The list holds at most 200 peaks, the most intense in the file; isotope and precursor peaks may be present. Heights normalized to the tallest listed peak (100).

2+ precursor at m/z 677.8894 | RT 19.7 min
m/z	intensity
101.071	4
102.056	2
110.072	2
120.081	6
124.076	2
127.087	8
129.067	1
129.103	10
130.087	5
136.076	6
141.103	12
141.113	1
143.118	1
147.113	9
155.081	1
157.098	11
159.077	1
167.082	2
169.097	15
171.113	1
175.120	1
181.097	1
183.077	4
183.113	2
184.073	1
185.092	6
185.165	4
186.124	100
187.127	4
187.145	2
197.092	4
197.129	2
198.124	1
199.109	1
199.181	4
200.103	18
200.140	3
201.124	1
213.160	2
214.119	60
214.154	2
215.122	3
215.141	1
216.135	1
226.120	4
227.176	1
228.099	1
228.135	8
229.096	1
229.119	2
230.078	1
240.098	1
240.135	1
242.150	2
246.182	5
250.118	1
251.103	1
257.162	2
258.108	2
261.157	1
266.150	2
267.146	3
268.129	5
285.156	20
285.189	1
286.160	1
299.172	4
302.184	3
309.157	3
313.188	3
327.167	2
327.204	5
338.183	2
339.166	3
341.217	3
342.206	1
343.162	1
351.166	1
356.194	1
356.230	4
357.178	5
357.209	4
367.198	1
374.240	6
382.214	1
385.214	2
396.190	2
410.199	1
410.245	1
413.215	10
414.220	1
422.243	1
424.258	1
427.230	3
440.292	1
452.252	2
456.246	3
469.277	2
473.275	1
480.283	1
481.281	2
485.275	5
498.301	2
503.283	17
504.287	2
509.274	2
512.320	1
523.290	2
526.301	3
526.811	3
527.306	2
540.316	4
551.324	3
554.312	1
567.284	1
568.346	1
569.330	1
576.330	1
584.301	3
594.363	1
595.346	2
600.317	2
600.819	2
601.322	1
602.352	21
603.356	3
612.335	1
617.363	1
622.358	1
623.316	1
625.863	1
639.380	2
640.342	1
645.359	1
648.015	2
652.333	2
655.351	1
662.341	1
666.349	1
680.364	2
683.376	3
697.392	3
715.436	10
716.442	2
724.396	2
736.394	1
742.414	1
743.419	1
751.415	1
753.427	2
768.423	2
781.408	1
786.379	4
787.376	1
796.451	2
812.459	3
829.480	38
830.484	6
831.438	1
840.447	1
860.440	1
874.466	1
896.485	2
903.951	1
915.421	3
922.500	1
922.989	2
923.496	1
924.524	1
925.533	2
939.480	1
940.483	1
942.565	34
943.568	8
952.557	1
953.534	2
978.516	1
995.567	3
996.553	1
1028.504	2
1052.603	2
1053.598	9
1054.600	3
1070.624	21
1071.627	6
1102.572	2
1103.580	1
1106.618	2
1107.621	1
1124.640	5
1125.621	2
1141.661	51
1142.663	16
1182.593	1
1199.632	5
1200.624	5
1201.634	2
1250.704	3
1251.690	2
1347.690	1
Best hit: NVAQINIVEQVK
Confidence: 99%
Monoisotopic mass: 1353.7616 Da
Mass error: +1.9 ppm
Bonds covered: 10 of 11
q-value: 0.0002
Protein match: ATP-dependent 6-phosphofructokinase (PF3D7_1128300, Q8II80)
Protein's organism: Plasmodium falciparum
Stretches of unproven order: N1-V2
Peaks accounted for: imm(Q) (101.071), imm(E) (102.056), y1-H2O (129.103), y1-NH3 (130.087), VA-CO internal (143.118), y1 (147.113), VA internal (171.113), IV-CO internal (185.165), a2 (186.124), a2 iso1 (187.127), b2-NH3 (197.092), AQ internal (200.103), IN-CO internal (200.140), VE-CO internal (201.124), IV internal (213.160), b2 (214.119), QI-CO internal (214.154), b2 iso1 (215.122), IN internal (228.135), VE internal (229.119), EQ-H2O internal (240.098), QI internal (242.150), y2 (246.182), a3 (257.162), EQ internal (258.108), b3-H2O (267.146), b3-NH3 (268.129), b3 (285.156), b3 iso1 (286.160), VAQ internal (299.172), AQI internal (313.188), NIV internal (327.204), VEQ-H2O internal (339.166), INI internal (341.217), QIN internal (356.194), y3-H2O (356.230), VEQ internal (357.178), y3 (374.240), b4-NH3 (396.190), b4 (413.215), b4 iso1 (414.220), AQIN internal (427.230), NIVE internal (456.246), QINI internal (469.277), y4-H2O (485.275), a5 (498.301), y4 (503.283), y4 iso1 (504.287), b5-NH3 (509.274), b5 (526.301), y9-H2O^2+ (526.811), b5 iso1 (527.306), y5 (602.352), y5 iso1 (603.356), b6-NH3 (623.316), b6 (640.342), y6 (715.436), y6 iso1 (716.442), b7-NH3 (736.394), b7 (753.427), y7-NH3 (812.459), y7 (829.480), y7 iso1 (830.484), y8-NH3 (925.533), y8 (942.565), y8 iso1 (943.568), y9-H2O (1052.603), y9-NH3 (1053.598), y9-NH3 iso1 (1054.600), y9 (1070.624), y9 iso1 (1071.627), y10-NH3 (1124.640), y10 (1141.661), y10 iso1 (1142.663)

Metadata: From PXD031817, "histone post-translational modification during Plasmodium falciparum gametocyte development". Source species: Plasmodium falciparum 3D7. Saponin-released gametocytes lysed in Triton buffer; histones acid-extracted (0.25 M HCl), TCA-precipitated, separated by SDS-PAGE, three gel slices digested with trypsin, chymotrypsin or elastase; NanoAcquity nanoLC coupled to Q Exactive Plus Orbitrap MS/MS. Sample details: strain: 3D7; material: gametocytes; extract: acid-extracted histones, in-gel digest. Protease used: trypsin. The mass spectrometer was Q Exactive Plus.